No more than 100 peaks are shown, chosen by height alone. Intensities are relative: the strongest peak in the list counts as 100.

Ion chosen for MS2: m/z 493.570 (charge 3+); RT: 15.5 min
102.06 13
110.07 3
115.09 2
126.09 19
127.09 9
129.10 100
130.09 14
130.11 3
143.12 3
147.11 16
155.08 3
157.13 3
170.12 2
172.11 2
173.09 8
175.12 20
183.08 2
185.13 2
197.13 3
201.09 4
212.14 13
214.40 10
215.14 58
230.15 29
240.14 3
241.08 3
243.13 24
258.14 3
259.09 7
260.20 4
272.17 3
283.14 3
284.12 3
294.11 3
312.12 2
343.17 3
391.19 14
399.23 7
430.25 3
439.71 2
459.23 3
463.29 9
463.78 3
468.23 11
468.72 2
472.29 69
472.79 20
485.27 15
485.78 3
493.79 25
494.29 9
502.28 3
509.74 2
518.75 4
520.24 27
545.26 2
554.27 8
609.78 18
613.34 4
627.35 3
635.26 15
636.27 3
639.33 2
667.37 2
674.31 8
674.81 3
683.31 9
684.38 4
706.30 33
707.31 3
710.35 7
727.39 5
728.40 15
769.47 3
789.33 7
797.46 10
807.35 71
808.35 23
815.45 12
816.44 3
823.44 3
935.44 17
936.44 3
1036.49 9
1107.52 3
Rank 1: LEEATKTADESER (0.99)
Modifications: none; Calculated monoisotopic mass: 1477.6896 Da; Intensity explained: 50%; Backbone bonds with an ion: 11 of 12; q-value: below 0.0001; Taxon: Dreissena polymorpha; Precursor neutral mass: 1477.688 Da; Order not fixed by the main ion series: S11-E12
Fragment annotation:
* 807.35 = y7
* 215.14 = a2
* 706.30 = y6
* 230.15 = internal TK
* 520.24 = y4
* 243.13 = b2
* 808.35 = y7 M+1
* 175.12 = y1
* 609.78 = y11-H2O++
* 935.44 = y8
* 635.26 = y5
* 391.19 = y3
* 212.14 = internal TK-H2O
* 102.06 = immonium E
* 468.23 = y8++
* 683.31 = y12++
* 1036.49 = y9
* 554.27 = y10++
* 173.09 = internal AT
* 789.33 = y7-H2O
* 259.09 = internal EE
* 201.09 = internal EA
* 518.75 = y9++
* 241.08 = internal EE-H2O
* 155.08 = internal AT-H2O
* 936.44 = y8 M+1
* 707.31 = y6 M+1
* 636.27 = y5 M+1
* 1107.52 = y10
* 509.74 = y9-H2O++
* 183.08 = internal EA-H2O
* 545.26 = y10-H2O++
* 468.72 = y8++ M+1

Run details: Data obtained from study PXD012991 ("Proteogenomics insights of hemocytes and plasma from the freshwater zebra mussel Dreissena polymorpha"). The biological material was derived from Dreissena polymorpha. The peptides come from proteins digested with trypsin. Note that the instrument was Q Exactive.